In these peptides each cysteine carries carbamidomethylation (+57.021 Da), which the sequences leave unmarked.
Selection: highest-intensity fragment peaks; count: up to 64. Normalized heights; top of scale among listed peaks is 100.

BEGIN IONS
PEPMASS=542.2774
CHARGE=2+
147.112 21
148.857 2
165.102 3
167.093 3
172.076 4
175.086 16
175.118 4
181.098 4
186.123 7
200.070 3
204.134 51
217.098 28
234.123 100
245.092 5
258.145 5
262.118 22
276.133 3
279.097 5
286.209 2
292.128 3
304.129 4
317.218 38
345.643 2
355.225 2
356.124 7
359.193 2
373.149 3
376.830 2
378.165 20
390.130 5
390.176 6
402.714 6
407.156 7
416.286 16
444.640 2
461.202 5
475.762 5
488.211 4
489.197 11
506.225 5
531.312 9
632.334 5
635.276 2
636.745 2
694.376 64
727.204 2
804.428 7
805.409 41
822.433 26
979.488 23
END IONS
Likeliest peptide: NFQYDVIGK, probability 99%
Modified residues: none; Formula: C50H74N12O15; Monoisotopic mass: 1082.5397 Da; Intensity explained: 74%; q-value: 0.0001; Source protein: Eukaryotic translation initiation factor 3 subunit L (eif-3.L, Q95QW0); Position in protein: 326-334; Protein's organism: Caenorhabditis elegans; Precursor neutral mass: 1082.540 Da; Order not shown by the fragments: N1-F2
What each peak is:
- 147.112: y1
- 186.123: y2-H2O
- 204.134: y2
- 234.123: a2
- 245.092: b2-NH3
- 262.118: b2
- 276.133: internal FQ
- 279.097: internal YD
- 292.128: internal QY
- 317.218: y3
- 373.149: b3-NH3
- 378.165: internal YDV
- 390.176: b3
- 402.714: y7-H2O²⁺
- 407.156: internal QYD
- 416.286: y4
- 506.225: internal QYDV
- 531.312: y5
- 694.376: y6
- 804.428: y7-H2O
- 805.409: y7-NH3
- 822.433: y7

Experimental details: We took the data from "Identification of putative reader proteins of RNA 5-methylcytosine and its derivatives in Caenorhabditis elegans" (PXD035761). The material is from Caenorhabditis elegans. Experimental condition: material: whole worm lysate, RNA bait pulldown; time: gravid adult; medium: NGM plates with E. coli HB101. Proteolytic enzyme: trypsin. MS used: Q Exactive. The peak lists were processed by MaxQuant, which moves fragments of known charge to their 1+ m/z.